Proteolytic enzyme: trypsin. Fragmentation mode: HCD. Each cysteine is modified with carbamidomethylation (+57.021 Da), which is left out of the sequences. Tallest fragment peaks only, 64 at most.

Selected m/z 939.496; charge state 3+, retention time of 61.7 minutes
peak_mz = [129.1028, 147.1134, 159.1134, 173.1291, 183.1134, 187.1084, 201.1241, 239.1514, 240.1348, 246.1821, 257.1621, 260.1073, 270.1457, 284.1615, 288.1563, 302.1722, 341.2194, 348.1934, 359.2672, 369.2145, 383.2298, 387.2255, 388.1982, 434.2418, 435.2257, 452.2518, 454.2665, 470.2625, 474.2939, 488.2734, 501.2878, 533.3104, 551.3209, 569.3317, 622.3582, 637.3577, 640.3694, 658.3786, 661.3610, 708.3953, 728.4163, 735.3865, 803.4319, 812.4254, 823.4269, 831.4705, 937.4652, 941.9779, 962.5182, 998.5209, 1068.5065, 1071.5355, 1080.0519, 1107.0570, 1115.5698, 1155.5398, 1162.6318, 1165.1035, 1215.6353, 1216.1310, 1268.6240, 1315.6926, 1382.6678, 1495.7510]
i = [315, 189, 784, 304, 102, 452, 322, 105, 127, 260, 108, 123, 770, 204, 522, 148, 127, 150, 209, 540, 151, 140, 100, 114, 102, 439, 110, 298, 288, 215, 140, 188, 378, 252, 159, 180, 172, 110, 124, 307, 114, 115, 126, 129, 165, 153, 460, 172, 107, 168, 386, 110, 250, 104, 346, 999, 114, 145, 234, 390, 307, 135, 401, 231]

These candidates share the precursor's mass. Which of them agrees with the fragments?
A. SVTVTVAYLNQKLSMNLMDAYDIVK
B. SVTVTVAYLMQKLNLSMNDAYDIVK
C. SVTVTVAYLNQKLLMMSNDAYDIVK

B, namely SVTVTVAYLMQKLNLSMNDAYDIVK. Matched b and y ions per candidate: 19 for A, 28 for B and 22 for C.

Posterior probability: 99%
Assignments:
y1-H2O: 129.1028
y1: 147.1134
a2: 159.1134
internal-VT-CO: 173.1291
internal-VT-H2O: 183.1134
b2: 187.1084
internal-VT: 201.1241
y2: 246.1821
internal-QK: 257.1621
internal-MQ: 260.1073
b3-H2O: 270.1457
internal-TVT-H2O: 284.1615
b3: 288.1563
internal-TVT: 302.1722
internal-LNL: 341.2194
internal-AYL: 348.1934
y3: 359.2672
b4-H2O: 369.2145
b4: 387.2255
internal-TVAY: 435.2257
b5-H2O: 470.2625
y4: 474.2939
b5: 488.2734
internal-LMQK: 501.2878
b6-H2O: 569.3317
y5: 637.3577
b7-H2O: 640.3694
b7: 658.3786
b12++: 661.3610
y6: 708.3953
b8-H2O: 803.4319
y14++: 812.4254
y7: 823.4269
b15++: 831.4705
y8: 937.4652
y16++: 941.9779
y17++: 998.5209
y9: 1068.5065
y18-NH3++: 1071.5355
y18++: 1080.0519
y19-NH3++: 1107.0570
y19++: 1115.5698
y10: 1155.5398
y20++: 1165.1035
y21++: 1215.6353
y21++ 13C: 1216.1310
y11: 1268.6240
y23++: 1315.6926
y12: 1382.6678
y13: 1495.7510